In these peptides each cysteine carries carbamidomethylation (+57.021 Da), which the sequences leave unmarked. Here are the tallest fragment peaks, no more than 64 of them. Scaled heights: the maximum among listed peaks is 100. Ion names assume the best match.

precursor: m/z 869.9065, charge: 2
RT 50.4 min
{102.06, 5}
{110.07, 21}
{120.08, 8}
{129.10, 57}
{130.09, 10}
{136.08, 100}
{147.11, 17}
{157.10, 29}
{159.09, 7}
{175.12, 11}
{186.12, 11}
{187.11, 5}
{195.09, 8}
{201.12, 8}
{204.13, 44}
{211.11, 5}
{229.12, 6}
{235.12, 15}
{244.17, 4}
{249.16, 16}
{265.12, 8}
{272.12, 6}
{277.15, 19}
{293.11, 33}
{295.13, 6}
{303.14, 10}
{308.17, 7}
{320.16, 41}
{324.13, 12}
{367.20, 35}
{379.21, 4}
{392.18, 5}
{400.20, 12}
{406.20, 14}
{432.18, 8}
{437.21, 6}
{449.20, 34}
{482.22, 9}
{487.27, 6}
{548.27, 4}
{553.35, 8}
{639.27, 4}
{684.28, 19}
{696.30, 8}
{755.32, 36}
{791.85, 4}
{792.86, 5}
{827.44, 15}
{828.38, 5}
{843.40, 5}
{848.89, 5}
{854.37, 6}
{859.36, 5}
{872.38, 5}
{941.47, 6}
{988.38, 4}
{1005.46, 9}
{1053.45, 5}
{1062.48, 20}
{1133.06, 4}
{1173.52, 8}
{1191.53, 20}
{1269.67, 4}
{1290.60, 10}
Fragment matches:
| m/z | ion |
|---|---|
| 102.06 | immonium E |
| 110.07 | immonium H |
| 129.10 | a1 |
| 130.09 | y1-NH3 |
| 136.08 | immonium Y |
| 147.11 | y1 |
| 157.10 | b1 |
| 186.12 | y2-H2O |
| 187.11 | y2-NH3 |
| 195.09 | internal GH |
| 201.12 | internal EV-CO |
| 204.13 | y2 |
| 211.11 | internal EV-H2O |
| 229.12 | internal EV |
| 265.12 | internal YE-CO |
| 293.11 | internal YE |
| 308.17 | internal GHL |
| 320.16 | b2 |
| 324.13 | internal EGH |
| 367.20 | y3 |
| 379.21 | internal GHLA |
| 392.18 | internal YEV |
| 437.21 | internal EGHL |
| 449.20 | b3 |
| 482.22 | y4 |
| 548.27 | b4 |
| 684.28 | y6 |
| 755.32 | y7 |
| 791.85 | y14(2+) |
| 1005.46 | y9 |
| 1062.48 | y10 |
| 1173.52 | y11-H2O |
| 1191.53 | y11 |
| 1290.60 | y12 |
Peptide matches:
#1 [Carbamyl]-LYEVEGHLASDDYGK 0.99
PTMs: carbamylation on the N-terminus
Chemical formula: C76H111N19O28
Mass error: +8.0 ppm
Share of listed intensity explained: 73%
From protein: Spectrin alpha chain, non-erythrocytic 1 (SPTAN1, Q13813)
Protein positions: 694-708
Species: Homo sapiens
Observed mass: 1737.798 Da
Stretches of unproven order: H7-L8, S10-D11

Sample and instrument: Sample source (organism): Homo sapiens. Conditions of this sample: clinical group: histologically normal; time: adult; material: lung; extract: basic reversed-phase peptide fractionation; method: basic reversed-phase fractionation, LTQ Orbitrap Velos; fraction: 18. Ion dissociation was performed by HCD.